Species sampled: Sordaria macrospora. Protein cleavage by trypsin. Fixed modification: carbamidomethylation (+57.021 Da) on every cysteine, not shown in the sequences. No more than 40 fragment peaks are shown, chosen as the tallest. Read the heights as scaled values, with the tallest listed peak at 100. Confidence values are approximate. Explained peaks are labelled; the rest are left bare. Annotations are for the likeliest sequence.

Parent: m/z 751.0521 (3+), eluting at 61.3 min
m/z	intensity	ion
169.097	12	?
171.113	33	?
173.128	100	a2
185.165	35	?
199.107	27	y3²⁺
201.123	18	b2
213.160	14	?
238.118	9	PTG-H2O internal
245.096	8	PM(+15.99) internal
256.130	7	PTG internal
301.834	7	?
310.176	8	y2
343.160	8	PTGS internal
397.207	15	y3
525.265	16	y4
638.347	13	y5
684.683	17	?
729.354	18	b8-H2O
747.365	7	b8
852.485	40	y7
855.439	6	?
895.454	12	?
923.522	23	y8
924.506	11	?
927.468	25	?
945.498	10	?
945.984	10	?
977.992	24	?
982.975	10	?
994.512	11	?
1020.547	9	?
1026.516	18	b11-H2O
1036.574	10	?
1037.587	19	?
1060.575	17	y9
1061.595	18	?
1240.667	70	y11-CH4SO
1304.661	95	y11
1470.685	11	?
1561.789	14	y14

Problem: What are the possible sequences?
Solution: SLPTGSFGSLPM(+15.99)HATLLQSYK (confidence 99%)

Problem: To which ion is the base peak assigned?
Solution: The peak at m/z 173.128 is assigned to a2, which represents the first 2 residues (SL), charge 1+, minus CO.

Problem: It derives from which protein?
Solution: DUF7624 domain-containing protein (SMACR_05755, A0A8S8ZPN6), residues 633 to 653.